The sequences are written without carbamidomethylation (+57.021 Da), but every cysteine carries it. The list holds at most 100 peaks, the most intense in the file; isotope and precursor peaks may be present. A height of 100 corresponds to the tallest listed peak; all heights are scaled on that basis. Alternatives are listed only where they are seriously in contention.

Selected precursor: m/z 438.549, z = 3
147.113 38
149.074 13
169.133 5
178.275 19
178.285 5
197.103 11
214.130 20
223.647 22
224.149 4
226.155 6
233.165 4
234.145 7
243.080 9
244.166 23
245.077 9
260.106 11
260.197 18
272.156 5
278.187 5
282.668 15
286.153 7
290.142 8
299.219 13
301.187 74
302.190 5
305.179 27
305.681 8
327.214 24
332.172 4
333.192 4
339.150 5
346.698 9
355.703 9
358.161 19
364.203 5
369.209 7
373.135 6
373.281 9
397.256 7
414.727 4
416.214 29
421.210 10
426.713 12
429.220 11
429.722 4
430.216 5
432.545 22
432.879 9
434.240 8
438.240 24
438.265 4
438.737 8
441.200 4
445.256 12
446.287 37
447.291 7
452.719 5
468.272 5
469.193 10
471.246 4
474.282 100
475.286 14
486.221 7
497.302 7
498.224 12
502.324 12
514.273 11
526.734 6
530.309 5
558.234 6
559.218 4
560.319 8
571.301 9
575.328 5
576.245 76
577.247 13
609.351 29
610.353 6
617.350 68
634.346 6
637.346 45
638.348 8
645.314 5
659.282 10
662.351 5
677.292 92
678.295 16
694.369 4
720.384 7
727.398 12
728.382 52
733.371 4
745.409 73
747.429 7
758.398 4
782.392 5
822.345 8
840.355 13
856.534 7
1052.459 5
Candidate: GRLFYTCDGPK [99%]
Modified residues: only the fixed ones; Formula: C58H88N16O17S; Calculated monoisotopic mass: 1312.6234 Da; Matched intensity: 52%; Cleavages seen: 9 of 10; Source protein: 5'-3' DNA helicase ZGRF1 (ZGRF1, Q86YA3); Observed mass: 1312.625 Da; Order not shown by the fragments: G1-R2
Ions assigned: 147.113 [y1 +K] | 244.166 [y2 +P] | 301.187 [y3 +G] | 416.214 [y4 +D] | 576.245 [y5 +C] | 677.292 [y6 +T] | 339.150 [y6^2] | 840.355 [y7 +Y] | 214.130 [b2 +GR] | 327.214 [b3 +L] | 474.282 [b4 +F] | 637.346 [b5 +Y] | 226.155 [y2-18] | 558.234 [y5-18] | 559.218 [y5-17] | 659.282 [y6-18] | 822.345 [y7-18] | 197.103 [b2-17] | 720.384 [b6-18] | 441.200 [b7-17^2] | 498.224 [b8-18^2] | 1052.459 [b9-18] | 526.734 [b9-18^2] | 299.219 [a3] | 446.287 [a4] | 609.351 [a5] | 432.545 [precursor-18^3] | 302.190 [y3 iso1] | 432.879 [precursor-18^3 iso1] | 447.291 [a4 iso1] | 475.286 [b4 iso1] | 577.247 [y5 iso1] | 610.353 [a5 iso1] | 638.348 [b5 iso1] | 678.295 [y6 iso1]

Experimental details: The study's record names Homo sapiens and Mus musculus. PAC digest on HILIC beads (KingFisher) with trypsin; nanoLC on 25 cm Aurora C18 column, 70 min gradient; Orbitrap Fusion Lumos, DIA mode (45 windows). Conditions of this sample: genotype: JMJD5 catalytically dead mutant. The proteins underwent trypsin digestion. For these measurements the instrument was Orbitrap Fusion Lumos and fragmentation was done by HCD.